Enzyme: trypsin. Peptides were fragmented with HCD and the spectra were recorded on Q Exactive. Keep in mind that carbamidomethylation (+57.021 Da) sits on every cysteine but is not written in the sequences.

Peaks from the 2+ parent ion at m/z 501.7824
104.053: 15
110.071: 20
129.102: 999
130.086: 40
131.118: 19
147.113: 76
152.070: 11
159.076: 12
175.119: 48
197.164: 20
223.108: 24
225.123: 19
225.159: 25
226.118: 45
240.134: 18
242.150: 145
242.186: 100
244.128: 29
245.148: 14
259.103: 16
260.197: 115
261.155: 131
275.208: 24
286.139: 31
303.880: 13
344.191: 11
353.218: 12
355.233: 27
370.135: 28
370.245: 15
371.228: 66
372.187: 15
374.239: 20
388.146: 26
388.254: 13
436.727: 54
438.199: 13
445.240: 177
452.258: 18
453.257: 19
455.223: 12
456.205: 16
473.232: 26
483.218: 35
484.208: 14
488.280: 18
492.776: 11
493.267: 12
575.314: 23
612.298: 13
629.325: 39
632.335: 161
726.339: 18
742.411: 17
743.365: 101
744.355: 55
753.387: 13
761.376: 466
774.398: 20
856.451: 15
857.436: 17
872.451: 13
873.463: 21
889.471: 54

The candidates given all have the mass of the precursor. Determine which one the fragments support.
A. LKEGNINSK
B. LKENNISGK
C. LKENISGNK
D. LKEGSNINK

LKEGSNINK, listed as D. b and y ions matched in the spectrum: 9 for A, 8 for B, 10 for C and 14 for D.

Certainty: 0.99
Fragment ions:
m/z 129.102: y1-H2O
m/z 130.086: y1-NH3
m/z 147.113: y1
m/z 225.159: b2-NH3
m/z 242.186: b2
m/z 244.128: y2-NH3
m/z 259.103: GSN internal
m/z 261.155: y2
m/z 353.218: b3-H2O
m/z 371.228: b3
m/z 372.187: y7-H2O++
m/z 374.239: y3
m/z 388.146: EGSN internal
m/z 436.727: y8-NH3++
m/z 445.240: y8++
m/z 488.280: y4
m/z 492.776: prec-H2O++
m/z 493.267: prec-NH3++
m/z 575.314: y5
m/z 612.298: b6-NH3
m/z 629.325: b6
m/z 632.335: y6
m/z 742.411: b7
m/z 743.365: y7-H2O
m/z 744.355: y7-NH3
m/z 761.376: y7
m/z 856.451: b8
m/z 872.451: y8-NH3
m/z 889.471: y8